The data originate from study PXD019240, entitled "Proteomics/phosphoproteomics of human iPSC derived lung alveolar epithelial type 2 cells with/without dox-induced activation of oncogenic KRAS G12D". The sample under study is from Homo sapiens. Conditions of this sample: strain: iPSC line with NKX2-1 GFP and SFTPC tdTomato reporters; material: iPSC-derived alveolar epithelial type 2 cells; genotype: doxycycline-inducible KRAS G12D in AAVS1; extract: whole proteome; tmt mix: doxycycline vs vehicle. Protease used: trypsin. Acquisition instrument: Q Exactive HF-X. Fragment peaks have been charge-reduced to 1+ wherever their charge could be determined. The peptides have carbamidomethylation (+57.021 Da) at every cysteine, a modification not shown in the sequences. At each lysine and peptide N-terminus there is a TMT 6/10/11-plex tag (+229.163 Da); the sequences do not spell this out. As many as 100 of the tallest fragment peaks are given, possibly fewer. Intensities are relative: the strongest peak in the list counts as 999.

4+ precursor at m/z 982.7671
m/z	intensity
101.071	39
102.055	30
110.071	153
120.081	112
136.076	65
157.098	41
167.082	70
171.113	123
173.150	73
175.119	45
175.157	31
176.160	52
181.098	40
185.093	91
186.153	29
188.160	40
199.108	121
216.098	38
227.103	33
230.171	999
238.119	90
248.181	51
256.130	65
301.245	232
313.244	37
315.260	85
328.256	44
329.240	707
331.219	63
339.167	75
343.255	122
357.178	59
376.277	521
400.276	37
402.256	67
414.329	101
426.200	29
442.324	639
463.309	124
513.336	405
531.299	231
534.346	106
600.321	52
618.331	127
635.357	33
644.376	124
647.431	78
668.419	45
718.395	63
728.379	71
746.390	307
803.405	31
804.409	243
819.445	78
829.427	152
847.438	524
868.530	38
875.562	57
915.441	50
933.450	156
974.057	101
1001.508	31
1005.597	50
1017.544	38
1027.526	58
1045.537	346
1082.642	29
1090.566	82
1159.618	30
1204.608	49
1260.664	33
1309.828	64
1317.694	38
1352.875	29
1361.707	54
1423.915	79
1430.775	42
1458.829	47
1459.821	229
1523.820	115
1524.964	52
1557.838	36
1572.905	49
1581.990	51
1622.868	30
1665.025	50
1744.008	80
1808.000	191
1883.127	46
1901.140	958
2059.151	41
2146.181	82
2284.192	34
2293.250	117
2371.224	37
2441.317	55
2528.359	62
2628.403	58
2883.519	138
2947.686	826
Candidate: TAESQTPTPSATSFFSGKSPVTTLLECMHK
Conf.: almost certain
Lower-ranked matches: n/a
Chemical formula: C164[13C]12H282N39[15N]3O54S2
Mass error: +0.7 ppm
Explained intensity: 46%
Neutral mass: 3927.039 Da
Order not shown by the fragments: P7-T8, P9-A11, T12-F14, G17-K18, P20-V21
Assignments:
Imm-Q	101.071
Imm-E	102.055
Imm-H	110.071
Imm-F	120.081
intact tag	230.171
int PSA-H2O	238.119
int PSA	256.130
b(1)	331.219
int TPSA	357.178
y(1)	376.277
b(2)	402.256
y(2)	513.336
b(3)	531.299
b(4)-H2O	600.321
b(4)	618.331
y(3)	644.376
a(5)	718.395
b(5)-H2O	728.379
b(5)	746.390
y(4)	804.409
a(6)	819.445
b(6)-H2O	829.427
b(6)	847.438
y(5)-H2O	915.441
y(5)	933.450
a(8)	1017.544
b(8)-H2O	1027.526
b(8)	1045.537
y(7)	1159.618
y(8)	1260.664
y(9)	1361.707
y(11)	1557.838
y(14)	2059.151
y(15)	2146.181
b(18)	2284.192
y(16)	2293.250
b(19)	2371.224
y(19)	2628.403
y(22)	2883.519